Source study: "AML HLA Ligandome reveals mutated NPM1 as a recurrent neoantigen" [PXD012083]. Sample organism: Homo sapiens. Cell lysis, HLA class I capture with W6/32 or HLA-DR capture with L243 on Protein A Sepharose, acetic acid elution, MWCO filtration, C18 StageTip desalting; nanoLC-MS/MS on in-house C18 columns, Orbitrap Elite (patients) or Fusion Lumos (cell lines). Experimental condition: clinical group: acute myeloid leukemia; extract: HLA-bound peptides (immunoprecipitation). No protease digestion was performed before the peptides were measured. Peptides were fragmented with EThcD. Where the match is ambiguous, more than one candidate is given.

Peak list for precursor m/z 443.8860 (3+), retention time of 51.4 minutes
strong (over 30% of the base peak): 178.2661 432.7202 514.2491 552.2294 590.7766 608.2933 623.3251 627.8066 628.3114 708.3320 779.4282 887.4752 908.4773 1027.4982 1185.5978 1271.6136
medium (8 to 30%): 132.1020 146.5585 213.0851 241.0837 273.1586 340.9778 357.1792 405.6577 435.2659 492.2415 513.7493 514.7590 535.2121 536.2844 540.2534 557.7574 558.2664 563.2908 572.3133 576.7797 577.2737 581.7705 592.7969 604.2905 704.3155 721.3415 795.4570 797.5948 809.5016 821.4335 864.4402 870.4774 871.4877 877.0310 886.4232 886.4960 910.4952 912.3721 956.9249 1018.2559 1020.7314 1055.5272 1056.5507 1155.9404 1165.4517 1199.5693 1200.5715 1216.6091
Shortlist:
* EEFERRYSTL 99%
Mods: none
Formula: C58H88N16O20
Monoisotopic mass: 1328.6361 Da
Error: +0.1 ppm
Intensity explained: 51%
Bonds covered: 8 of 9
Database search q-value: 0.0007
Protein match: Zinc finger SWIM domain-containing protein 1 (ZSWIM1, Q9BR11)
Location: 460-469
Precursor neutral mass: 1328.636 Da
Assigned peaks: 132.1020 = y1, 241.0837 = b2-H2O, 432.7202 = c6++, 514.2491 = c7++, 535.2121 = b4, 536.2844 = y8++, 540.2534 = b8-H2O++, 552.2294 = c4, 590.7766 = b9-H2O++, 592.7969 = z9++, 608.2933 = c9++, 623.3251 = z5, 708.3320 = c5, 779.4282 = z6, 795.4570 = y6, 864.4402 = c6, 908.4773 = z7, 1027.4982 = c7, 1055.5272 = z8, 1056.5507 = z8+H, 1185.5978 = z9+H